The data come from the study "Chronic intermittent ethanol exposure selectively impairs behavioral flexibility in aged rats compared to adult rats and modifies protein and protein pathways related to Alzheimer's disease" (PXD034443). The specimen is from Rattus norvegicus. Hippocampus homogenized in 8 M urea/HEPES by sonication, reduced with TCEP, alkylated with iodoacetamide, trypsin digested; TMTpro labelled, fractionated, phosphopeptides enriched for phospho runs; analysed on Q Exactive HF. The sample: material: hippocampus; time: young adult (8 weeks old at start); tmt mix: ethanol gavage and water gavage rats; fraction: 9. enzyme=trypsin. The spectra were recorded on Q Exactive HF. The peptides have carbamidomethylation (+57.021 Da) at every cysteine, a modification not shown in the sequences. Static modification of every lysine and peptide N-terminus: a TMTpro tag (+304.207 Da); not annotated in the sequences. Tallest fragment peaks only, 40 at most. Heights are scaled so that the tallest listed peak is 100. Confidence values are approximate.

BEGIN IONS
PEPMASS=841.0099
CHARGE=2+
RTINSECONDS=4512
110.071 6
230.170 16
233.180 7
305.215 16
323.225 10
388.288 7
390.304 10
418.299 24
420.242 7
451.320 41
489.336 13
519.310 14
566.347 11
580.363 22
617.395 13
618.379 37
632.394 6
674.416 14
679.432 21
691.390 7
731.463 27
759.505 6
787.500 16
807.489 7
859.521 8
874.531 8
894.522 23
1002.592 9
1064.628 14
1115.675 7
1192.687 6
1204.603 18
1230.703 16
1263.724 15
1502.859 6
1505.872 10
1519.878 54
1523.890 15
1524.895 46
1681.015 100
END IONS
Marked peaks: 451.320 = y1; 566.347 = y2; 679.432 = y3; 807.489 = y4; 894.522 = y5; 1064.628 = y7; 1192.687 = y8; 1263.724 = y9; 418.299 = b1; 489.336 = b2; 617.395 = b3; 674.416 = b4; 787.500 = b5; 874.531 = b6; 1002.592 = b7; 1115.675 = b8; 1230.703 = b9; 390.304 = a1; 759.505 = a5; 1681.015 = p; 305.215 = whole tag
What it could be:
1. LAQGISQLDK (confident)
Monoisotopic mass: 1680.0067 Da
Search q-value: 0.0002
Observed mass: 1680.005 Da